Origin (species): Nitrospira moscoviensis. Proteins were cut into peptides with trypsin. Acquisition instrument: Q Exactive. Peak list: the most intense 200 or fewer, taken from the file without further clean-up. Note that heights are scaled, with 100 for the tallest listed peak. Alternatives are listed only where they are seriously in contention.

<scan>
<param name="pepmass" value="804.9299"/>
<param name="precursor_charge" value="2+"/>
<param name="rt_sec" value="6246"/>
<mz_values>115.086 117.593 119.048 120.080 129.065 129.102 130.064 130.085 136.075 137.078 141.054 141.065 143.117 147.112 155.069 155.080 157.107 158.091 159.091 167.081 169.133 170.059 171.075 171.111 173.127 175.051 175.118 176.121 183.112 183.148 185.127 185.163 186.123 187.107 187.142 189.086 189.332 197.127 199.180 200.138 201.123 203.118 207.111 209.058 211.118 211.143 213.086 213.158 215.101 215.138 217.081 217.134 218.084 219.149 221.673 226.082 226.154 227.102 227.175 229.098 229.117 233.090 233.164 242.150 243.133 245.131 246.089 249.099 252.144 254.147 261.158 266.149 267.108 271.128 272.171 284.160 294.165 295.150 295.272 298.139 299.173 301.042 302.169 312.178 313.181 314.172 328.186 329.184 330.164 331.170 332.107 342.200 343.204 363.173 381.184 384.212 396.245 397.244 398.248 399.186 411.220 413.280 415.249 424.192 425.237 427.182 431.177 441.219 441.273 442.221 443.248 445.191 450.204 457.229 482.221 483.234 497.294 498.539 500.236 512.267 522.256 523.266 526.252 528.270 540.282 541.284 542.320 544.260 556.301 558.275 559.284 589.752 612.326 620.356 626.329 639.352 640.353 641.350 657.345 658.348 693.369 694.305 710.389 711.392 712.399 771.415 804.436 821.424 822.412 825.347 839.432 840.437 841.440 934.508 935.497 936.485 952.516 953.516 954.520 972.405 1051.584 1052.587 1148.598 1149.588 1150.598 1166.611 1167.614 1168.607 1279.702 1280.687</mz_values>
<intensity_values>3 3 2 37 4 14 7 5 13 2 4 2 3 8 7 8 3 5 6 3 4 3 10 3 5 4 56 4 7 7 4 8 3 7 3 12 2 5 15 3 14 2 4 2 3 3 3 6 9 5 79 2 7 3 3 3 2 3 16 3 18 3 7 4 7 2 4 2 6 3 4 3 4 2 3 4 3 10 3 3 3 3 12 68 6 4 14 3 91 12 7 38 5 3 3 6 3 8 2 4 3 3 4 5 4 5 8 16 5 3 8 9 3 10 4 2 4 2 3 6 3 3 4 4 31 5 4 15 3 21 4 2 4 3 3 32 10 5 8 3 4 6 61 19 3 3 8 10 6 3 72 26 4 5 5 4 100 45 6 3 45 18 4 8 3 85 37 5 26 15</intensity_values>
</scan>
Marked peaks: y1+ +R = 175.118, y2+ +H = 312.178, y3+ +E = 441.219, y4+ +V = 540.282, y5+ +V = 639.352, y6+ +A = 710.389, y7+ +E = 839.432, y8+ +L = 952.516, y9+ +V = 1051.584, y10+ +D = 1166.611, y11+ +L = 1279.702, b2+ +TD = 217.081, b3+ +L = 330.164, b4+ +L = 443.248, b5+ +D = 558.275, b6+ +V = 657.345, y1-H2O+ = 157.107, y1-NH3+ = 158.091, y2-H2O+ = 294.165, y2-NH3+ = 295.150, y3-NH3+ = 424.192, y6-NH3+ = 693.369, y7-H2O+ = 821.424, y7-NH3+ = 822.412, y8-H2O+ = 934.508, y8-NH3+ = 935.497, y10-H2O+ = 1148.598, y10-NH3+ = 1149.588, b4-H2O+ = 425.237, a2+ = 189.086, a3+ = 302.169, int AV-CO = 143.117, int AV = 171.111, int VL-CO = 185.163, int DV-CO = 187.107, int LL-CO = 199.180, int DL-CO = 201.123, int VL = 213.158, int DV = 215.101, int LE-CO = 215.138, int LL = 227.175, int DL = 229.117, int LE = 243.133, int EH-H2O = 249.099, int EH = 267.108, int LEA = 314.172, int LDV = 328.186, int DLL = 342.200, int DLLD = 457.229, y1+ iso1 = 176.121, b2+ iso1 = 218.084, y2+ iso1 = 313.181, b3+ iso1 = 331.170, int DLL iso1 = 343.204, y3+ iso1 = 442.221, y4+ iso1 = 541.284, b5+ iso1 = 559.284, y5+ iso1 = 640.353, b6+ iso1 = 658.348, y6+ iso1 = 711.392, y6+ iso2 = 712.399, y7+ iso1 = 840.437, y7+ iso2 = 841.440, y8+ iso1 = 953.516, y8+ iso2 = 954.520, y9+ iso1 = 1052.587, y10-NH3+ iso1 = 1150.598, y10+ iso1 = 1167.614
Candidates:
  TDLLDVLEAVVEHR (confidence 0.99)
Molecular formula: C70H117N19O24
Precursor error: -4.1 ppm
Intensity explained: 73%
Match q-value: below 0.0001
Protein match: Phosphoribosylamine--glycine ligase (purD, A0A0K2GC88)
Residues: 302-315
Organism: Nitrospira moscoviensis
Precursor neutral mass: 1607.845 Da